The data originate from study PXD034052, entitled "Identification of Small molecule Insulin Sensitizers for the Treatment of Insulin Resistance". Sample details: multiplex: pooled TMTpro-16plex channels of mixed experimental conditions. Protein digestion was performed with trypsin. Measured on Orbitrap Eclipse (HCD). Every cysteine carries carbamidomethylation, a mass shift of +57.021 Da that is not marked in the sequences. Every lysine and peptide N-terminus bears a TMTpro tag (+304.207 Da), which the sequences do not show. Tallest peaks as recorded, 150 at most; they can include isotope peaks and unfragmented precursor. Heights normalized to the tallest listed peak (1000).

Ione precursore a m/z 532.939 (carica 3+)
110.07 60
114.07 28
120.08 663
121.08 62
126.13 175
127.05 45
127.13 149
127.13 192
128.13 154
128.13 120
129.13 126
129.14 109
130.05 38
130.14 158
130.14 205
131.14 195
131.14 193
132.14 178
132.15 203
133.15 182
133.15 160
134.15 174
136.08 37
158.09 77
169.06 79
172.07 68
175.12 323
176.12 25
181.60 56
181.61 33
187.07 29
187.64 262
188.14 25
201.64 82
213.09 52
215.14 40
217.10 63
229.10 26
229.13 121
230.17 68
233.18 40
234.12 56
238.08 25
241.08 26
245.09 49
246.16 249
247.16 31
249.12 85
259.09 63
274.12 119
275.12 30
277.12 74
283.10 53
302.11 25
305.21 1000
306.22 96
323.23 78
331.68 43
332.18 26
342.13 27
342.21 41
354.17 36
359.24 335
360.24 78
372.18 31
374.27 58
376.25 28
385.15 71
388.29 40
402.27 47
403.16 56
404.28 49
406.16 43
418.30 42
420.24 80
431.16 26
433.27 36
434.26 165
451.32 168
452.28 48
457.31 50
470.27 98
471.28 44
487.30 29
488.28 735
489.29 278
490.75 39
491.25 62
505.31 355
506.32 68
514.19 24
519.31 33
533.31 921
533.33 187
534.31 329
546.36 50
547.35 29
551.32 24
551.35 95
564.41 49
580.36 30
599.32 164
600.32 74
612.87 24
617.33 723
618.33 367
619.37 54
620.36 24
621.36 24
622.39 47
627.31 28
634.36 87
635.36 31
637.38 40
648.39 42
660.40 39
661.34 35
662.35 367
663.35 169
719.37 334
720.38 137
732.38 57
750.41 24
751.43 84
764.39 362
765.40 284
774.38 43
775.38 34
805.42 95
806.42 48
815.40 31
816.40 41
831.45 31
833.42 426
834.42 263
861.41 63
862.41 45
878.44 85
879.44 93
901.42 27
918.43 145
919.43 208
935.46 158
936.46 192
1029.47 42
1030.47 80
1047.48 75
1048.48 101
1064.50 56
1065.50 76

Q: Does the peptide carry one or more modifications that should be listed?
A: No, none to report.

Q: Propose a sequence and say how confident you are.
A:
  PMEGNFEEIAR (0.99)

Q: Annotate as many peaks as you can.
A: 120.08 [imm. F], 121.08 [imm. F M+1], 126.13 [reporter ion], 127.13 [reporter ion], 127.13 [reporter ion], 128.13 [reporter ion], 128.13 [reporter ion], 129.13 [reporter ion], 129.14 [reporter ion], 130.14 [reporter ion], 130.14 [reporter ion], 131.14 [reporter ion], 131.14 [reporter ion], 132.14 [reporter ion], 132.15 [reporter ion], 133.15 [reporter ion], 133.15 [reporter ion], 134.15 [reporter ion], 158.09 [y1-NH3], 169.06 [int(EG-H2O)], 172.07 [int(GN)], 175.12 [y1], 176.12 [y1 M+1], 187.07 [int(EG)], 229.13 [y2-NH3], 241.08 [int(EE-H2O)], 246.16 [y2], 247.16 [y2 M+1], 249.12 [int(FE-CO)], 259.09 [int(EE)], 277.12 [int(FE)], 305.21 [whole tag], 306.22 [whole tag M+1], 342.21 [y3-NH3], 354.17 [int(EEI-H2O)], 359.24 [y3], 360.24 [y3 M+1], 372.18 [int(EEI)], 374.27 [a1], 402.27 [b1], 406.16 [int(FEE)], 470.27 [y4-H2O], 471.28 [y4-H2O M+1], 488.28 [y4], 489.29 [y4 M+1], 505.31 [a2], 506.32 [a2 M+1], 599.32 [y5-H2O], 600.32 [y5-H2O M+1], 617.33 [y5], 618.33 [y5 M+1], 634.36 [a3], 635.36 [a3 M+1], 662.35 [b3], 663.35 [b3 M+1], 719.37 [b4], 720.38 [b4 M+1], 764.39 [y6], 765.40 [y6 M+1], 805.42 [a5], 806.42 [a5 M+1], 815.40 [b5-H2O], 816.40 [b5-NH3], 833.42 [b5], 834.42 [b5 M+1], 861.41 [y7-NH3], 862.41 [y7-NH3 M+1], 878.44 [y7], 879.44 [y7 M+1], 918.43 [y8-NH3], 935.46 [y8], 1047.48 [y9-NH3], 1064.50 [y9]

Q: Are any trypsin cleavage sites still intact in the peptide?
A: No.